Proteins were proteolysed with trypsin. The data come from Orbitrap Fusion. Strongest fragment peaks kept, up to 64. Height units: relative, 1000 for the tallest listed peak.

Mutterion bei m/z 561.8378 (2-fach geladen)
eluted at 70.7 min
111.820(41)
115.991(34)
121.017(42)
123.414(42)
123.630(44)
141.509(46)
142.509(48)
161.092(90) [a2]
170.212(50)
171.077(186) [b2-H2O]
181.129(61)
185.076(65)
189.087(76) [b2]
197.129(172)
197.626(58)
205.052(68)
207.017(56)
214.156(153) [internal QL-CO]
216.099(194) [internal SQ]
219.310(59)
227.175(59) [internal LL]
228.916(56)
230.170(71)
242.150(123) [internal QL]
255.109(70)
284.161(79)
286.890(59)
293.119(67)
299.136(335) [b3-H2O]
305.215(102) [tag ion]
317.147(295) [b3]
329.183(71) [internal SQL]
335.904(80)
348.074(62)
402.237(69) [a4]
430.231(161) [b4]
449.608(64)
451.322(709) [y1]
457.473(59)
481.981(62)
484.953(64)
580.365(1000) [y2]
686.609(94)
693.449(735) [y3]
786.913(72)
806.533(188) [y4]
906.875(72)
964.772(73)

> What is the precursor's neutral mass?
Take the m/z, subtract 1.00728, multiply what remains by 2, and you get 1121.661 Da.

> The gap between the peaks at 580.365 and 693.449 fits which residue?
Measured gap 113.084 versus residue mass 113.084: a match to leucine or isoleucine (L/I).

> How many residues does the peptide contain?
7 amino acid residues.

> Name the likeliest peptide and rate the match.
TSQLLEK[TMTpro]
Assignment confidence: almost certain, 98%

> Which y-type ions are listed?
y1, y2, y3 and y4.

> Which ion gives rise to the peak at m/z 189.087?
You are looking at b2 at m/z 189.087, which corresponds to the first 2 residues (TS), charge 1+.

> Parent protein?
Dynactin subunit 1 (Dctn1, O08788), residues 1155 to 1161.